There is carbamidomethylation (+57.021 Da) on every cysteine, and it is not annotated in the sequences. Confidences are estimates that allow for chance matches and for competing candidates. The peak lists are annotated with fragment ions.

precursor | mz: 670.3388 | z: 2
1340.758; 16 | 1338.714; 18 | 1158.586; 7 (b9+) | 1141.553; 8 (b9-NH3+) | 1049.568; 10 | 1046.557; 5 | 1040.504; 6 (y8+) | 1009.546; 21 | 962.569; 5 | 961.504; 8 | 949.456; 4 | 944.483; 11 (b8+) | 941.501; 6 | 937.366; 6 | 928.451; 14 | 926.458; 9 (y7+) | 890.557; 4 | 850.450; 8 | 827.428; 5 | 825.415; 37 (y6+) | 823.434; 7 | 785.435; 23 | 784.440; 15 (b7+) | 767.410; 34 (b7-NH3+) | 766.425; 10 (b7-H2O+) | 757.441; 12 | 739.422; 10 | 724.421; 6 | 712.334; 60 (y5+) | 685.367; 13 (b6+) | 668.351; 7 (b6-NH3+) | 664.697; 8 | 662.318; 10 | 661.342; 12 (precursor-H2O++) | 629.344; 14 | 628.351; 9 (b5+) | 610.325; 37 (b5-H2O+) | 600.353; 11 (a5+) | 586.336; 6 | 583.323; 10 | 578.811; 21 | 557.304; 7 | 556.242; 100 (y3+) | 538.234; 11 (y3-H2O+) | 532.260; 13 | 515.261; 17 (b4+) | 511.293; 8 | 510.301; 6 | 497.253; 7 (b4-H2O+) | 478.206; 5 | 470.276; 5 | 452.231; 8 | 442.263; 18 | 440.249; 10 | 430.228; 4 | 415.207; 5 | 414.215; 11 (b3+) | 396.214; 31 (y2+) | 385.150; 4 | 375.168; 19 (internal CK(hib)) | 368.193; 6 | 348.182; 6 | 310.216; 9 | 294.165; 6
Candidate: LWNTLGVCK(hib)Y
Conf.: 90%
Other contenders: -
PTMs: hydroxyisobutyrylation on K9
Elemental formula: C62H94N14O17S
Explained intensity: 56%
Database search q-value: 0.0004
Source protein: Small ribosomal subunit protein RACK1 (Rack1, P68040)
Residues: 131-140
Neutral mass: 1338.663 Da
Cleavage: one end was not made by the enzyme
Order not shown by the fragments: L1-W2

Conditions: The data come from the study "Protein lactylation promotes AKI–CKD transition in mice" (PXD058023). Sample source (organism): Mus musculus. Conditions of this sample: material: kidney. Proteins were digested with trypsin. MS instrument: timsTOF Pro. Peaks come from MaxQuant's processed lists, in which most multiply charged fragments are given as 1+.